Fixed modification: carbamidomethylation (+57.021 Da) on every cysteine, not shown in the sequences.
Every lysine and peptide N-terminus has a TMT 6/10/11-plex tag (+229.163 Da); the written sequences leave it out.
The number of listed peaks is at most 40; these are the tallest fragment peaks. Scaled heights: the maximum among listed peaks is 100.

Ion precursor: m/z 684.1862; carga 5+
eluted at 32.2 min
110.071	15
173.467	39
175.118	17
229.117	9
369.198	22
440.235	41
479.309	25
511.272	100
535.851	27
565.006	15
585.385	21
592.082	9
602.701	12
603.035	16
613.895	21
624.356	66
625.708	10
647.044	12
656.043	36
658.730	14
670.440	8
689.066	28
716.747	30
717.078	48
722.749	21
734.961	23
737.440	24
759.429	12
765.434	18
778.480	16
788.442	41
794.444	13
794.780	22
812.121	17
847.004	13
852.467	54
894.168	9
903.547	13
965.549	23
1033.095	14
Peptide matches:
- KAEVAIVGIESHICVTQSALDLLAAGHR (99%)
Mods: only the fixed ones; Elemental formula: C144[13C]8H256N40[15N]2O44S; Precursor error: -2.0 ppm; Matched intensity: 76%; Bonds covered: 22 of 27; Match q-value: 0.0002; From protein: Isochorismatase-like domain-containing protein (CTHT_0024050, G0S546); Position in protein: 109-136; Precursor neutral mass: 3415.895 Da; Stretches of unproven order: K1-A5, G26-H27
Explained peaks: {"110.071": "imm H", "175.118": "y1+", "229.117": "int(EV)", "369.198": "y3+", "440.235": "y4+", "479.309": "b5++", "511.272": "y5+", "535.851": "b6++", "565.006": "b12+++", "585.385": "b7++", "602.701": "b13+++", "603.035": "b13+++ isotope", "613.895": "b8++", "624.356": "y6+", "656.043": "b14+++", "670.440": "b9++", "689.066": "b15+++", "722.749": "b16+++", "734.961": "b10++", "737.440": "y7+", "765.434": "b17+++", "778.480": "b11++", "794.444": "b18+++", "794.780": "b18+++ isotope", "847.004": "b12++", "852.467": "y8+", "894.168": "b21+++", "903.547": "b13++", "965.549": "y9+", "1033.095": "b15++"}

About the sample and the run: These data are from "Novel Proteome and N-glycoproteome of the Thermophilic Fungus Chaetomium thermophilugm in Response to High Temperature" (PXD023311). Origin (species): Thermochaetoides thermophila. Recorded for this sample: strain: CGMCC 3.17990; material: mycelium; medium: CCM medium; time: 3 days growth; temperature: 30, 50 and 55 °C mixed in one TMT set; fraction: 3. Proteins were proteolysed with trypsin. Precursors were fragmented using HCD; instrument: Q Exactive Plus.